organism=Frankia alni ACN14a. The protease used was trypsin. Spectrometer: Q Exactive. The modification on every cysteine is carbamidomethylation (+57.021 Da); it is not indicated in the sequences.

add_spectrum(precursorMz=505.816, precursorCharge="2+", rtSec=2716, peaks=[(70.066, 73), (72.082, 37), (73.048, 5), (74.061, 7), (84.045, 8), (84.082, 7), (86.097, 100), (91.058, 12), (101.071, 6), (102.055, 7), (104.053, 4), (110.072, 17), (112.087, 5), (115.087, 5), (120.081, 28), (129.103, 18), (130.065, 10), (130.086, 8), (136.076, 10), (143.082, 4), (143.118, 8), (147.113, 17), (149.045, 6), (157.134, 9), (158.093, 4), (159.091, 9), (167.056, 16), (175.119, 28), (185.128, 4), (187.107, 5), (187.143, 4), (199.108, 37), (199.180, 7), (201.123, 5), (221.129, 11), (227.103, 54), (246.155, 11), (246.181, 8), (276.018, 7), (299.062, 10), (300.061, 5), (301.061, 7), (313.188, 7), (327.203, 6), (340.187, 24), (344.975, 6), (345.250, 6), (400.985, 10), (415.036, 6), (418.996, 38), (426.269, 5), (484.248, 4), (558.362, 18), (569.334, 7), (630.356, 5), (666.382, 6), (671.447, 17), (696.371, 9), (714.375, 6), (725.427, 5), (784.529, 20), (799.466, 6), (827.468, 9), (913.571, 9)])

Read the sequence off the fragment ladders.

Converting the precursor at m/z 505.816 (2+) to neutral mass gives 1009.617 Da.

From a start of water plus a proton (19.018), the y ions read from the C-terminal end:
y1 147.113: +128.095 = K
y2 246.181: +99.068 = V
y3 345.250: +99.069 = V
y ion 558.362: +213.112 = a gap consistent with G + R, or N + V
y ion 671.447: +113.085 = L/I
y ion 784.529: +113.082 = L/I
y ion 913.571: +129.042 = E
Difference between MH+ and the last y ion: 97.05 = P

Series: b; read from: N-terminus; start: a proton (1.007):
b2 227.103: +226.096 = a gap consistent with E + P
b3 340.187: +113.084 = L/I
b ion 666.382: +326.195 = residues not identified by this step
Gap from the last b ion to MH+ - H2O: 326.23 = residues not identified by this step

So far the sequence reads PELL[213.112 Da]VVK, with masses in place of the unread parts. Each L may be isoleucine.

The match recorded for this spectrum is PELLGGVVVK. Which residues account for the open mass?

213.112 Da is GGV, whose residues add up to 213.111.
Whole peptide: calculated 1009.617 Da, measured 1009.617.

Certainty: 99%
Ions assigned: 70.066 [P immonium] | 72.082 [V immonium] | 84.045 [E-H2O immonium] | 84.082 [K-NH3 immonium] | 86.097 [L/I immonium] | 102.055 [E immonium] | 129.103 [y1-H2O+] | 130.086 [y1-NH3+] | 147.113 [y1+] | 199.108 [a2+] | 227.103 [b2+] | 246.181 [y2+] | 313.188 [internal GGVV] | 327.203 [internal LGGV] | 340.187 [b3+] | 345.250 [y3+] | 558.362 [y6+] | 666.382 [b7+] | 671.447 [y7+] | 784.529 [y8+] | 913.571 [y9+]